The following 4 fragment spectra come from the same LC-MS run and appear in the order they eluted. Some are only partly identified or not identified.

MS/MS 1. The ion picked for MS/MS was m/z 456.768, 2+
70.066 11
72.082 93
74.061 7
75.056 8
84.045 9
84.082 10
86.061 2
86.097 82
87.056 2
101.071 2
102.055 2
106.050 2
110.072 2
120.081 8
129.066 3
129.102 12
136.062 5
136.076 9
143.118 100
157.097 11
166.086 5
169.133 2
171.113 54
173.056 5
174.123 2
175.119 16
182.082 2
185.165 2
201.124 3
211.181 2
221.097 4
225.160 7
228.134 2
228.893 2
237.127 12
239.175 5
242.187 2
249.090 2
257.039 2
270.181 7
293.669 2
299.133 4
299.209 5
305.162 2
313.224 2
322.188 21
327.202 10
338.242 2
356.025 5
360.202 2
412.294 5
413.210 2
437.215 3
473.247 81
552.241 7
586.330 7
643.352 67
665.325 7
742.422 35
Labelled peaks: 166.086 (y1) | 473.247 (y4) | 237.127 (y4++) | 586.330 (y5) | 293.669 (y5++) | 643.352 (y6) | 322.188 (y6++) | 742.422 (y7) | 171.113 (b2) | 270.181 (b3) | 327.202 (b4) | 143.118 (a2) | 242.187 (a3) | 299.209 (a4) | 129.102 (int. VG-CO) | 157.097 (int. VG) | 72.082 (immonium V) | 86.097 (immonium L/I) | 110.072 (immonium H) | 120.081 (immonium F)
First choice: AVVGILGHF
Posterior probability: 85%
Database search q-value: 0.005 | Source protein: UDP-N-acetylglucosamine--dolichyl-phosphate N-acetylglucosaminephosphotransferase (Dpagt1, P42867) | Taxon: Mus musculus | Observed mass: 911.521 Da

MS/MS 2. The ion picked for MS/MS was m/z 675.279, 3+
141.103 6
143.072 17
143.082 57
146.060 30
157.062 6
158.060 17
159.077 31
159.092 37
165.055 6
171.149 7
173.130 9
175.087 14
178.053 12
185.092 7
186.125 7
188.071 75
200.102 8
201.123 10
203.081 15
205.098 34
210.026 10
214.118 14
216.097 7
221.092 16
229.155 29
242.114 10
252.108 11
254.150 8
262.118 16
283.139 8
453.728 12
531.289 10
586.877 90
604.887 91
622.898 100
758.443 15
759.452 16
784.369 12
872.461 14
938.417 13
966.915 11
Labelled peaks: none made
First choice: no peptide assigned
Observed mass: 2022.815 Da

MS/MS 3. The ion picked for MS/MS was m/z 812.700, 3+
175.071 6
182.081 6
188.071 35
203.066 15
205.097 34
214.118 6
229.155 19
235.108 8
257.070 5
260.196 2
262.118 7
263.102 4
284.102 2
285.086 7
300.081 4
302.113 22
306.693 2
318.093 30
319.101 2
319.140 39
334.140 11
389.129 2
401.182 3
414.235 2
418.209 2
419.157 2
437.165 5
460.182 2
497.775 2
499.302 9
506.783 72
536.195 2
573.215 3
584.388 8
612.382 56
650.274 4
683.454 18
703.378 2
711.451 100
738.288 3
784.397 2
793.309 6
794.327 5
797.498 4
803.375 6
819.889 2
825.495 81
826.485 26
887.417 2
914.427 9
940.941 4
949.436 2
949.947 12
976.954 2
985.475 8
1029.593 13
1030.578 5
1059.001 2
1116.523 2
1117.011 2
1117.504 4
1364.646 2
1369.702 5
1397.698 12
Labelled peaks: none made
First choice: no confident match
Observed mass: 2435.078 Da

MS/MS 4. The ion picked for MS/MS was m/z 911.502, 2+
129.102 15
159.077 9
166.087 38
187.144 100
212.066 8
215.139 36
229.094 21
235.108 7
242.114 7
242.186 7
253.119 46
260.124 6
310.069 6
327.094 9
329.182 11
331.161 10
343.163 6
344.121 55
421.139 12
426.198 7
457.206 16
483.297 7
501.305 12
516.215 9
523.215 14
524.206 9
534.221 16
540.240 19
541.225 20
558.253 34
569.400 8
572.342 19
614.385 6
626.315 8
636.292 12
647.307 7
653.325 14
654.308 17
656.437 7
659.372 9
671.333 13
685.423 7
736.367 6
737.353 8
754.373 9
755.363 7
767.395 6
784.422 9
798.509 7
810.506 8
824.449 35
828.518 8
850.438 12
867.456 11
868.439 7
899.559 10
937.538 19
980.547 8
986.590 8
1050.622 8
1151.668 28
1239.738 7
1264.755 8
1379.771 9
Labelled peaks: 166.087 (y1) | 253.119 (y2) | 824.449 (y8) | 937.538 (y9) | 1050.622 (y10) | 1151.668 (y11) | 1264.755 (y12) | 1379.771 (y13) | 215.139 (b2) | 329.182 (b3) | 558.253 (b5) | 671.333 (b6) | 1239.738 (b11) | 235.108 (y2-H2O) | 426.198 (b4-NH3) | 540.240 (b5-H2O) | 541.225 (b5-NH3) | 653.325 (b6-H2O) | 654.308 (b6-NH3) | 754.373 (b7-H2O) | 755.363 (b7-NH3) | 867.456 (b8-H2O) | 868.439 (b8-NH3) | 980.547 (b9-H2O) | 187.144 (a2) | 159.077 (int. AS) | 229.094 (int. NN) | 242.114 (int. STA-H2O) | 242.186 (int. LK) | 260.124 (int. STA) | 331.161 (int. STAA) | 343.163 (int. NDI) | 344.121 (int. NND) | 457.206 (int. INND)
First choice: TINNDITLLKLSTAASF
Posterior probability: 99%
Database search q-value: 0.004 | Source protein: Chymotrypsinogen A (P00766) | Taxon: Bos taurus | Observed mass: 1820.989 Da

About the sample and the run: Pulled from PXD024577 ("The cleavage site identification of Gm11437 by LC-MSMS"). Sample organism: Mus musculus. The study aims to find the cleavage site that produces Famsin, the N-terminal cleavage product of the single-transmembrane protein Gm11437. The N-terminal product was purified from the culture medium of Sf9 insect cells infected with Gm11437-FLAG-His. The protein gel band was digested with different protease combinations and analysed by LC-MS/MS to map its sequence. Experimental condition: strain: Sf9 cells; material: purified protein from culture medium (gel band); genotype: expression of mouse Gm11437-FLAG-His; extract: in-gel digestion. Protease for the digest: chymotrypsin. The data come from Q Exactive.